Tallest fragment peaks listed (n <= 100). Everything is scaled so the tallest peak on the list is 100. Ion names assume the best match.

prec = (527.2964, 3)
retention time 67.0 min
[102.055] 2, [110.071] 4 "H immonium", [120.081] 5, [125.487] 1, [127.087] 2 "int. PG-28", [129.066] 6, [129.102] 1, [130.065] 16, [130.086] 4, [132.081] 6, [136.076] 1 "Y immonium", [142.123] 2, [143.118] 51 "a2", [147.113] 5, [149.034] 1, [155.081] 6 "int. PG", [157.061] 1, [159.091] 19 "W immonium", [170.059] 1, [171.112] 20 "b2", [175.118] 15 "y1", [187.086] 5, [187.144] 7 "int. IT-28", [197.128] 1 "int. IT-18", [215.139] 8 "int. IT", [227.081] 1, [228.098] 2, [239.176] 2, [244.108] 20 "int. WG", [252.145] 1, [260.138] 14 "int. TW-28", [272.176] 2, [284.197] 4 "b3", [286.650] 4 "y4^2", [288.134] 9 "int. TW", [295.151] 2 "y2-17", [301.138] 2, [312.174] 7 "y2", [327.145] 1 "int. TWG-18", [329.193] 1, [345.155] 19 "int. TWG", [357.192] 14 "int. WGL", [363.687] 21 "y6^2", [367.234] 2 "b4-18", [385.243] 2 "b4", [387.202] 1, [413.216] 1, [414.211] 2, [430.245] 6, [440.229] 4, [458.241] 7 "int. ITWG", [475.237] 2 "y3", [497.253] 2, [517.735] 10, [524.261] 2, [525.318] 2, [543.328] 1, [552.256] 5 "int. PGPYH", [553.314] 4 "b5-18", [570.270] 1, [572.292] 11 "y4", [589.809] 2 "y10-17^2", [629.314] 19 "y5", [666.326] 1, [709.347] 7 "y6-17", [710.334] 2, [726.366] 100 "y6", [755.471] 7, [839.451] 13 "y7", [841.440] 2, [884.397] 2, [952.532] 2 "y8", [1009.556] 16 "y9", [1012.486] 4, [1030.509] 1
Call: GIITWGLLPGPYHR
Assignment confidence: 0.99
Modifications: none; Elemental formula: C76H114N20O17; Theoretical neutral mass: 1578.8671 Da; Precursor error: +0.2 ppm; Protein match: Protein misato homolog 1 (MSTO1, Q9BUK6); Position in protein: 257-270; Taxon: Homo sapiens; Observed mass: 1578.867 Da; Order taken from the database: G1-I2

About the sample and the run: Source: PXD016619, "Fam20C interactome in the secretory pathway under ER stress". The analysed material came from Homo sapiens. The sample: strain: HepG2; material: cells; genotype: FLAG-tagged Fam20C overexpression; extract: anti-FLAG immunoprecipitation, in-gel digest. Proteins were subjected to digestion with trypsin. Fragment spectra were generated by HCD and measured on Q Exactive.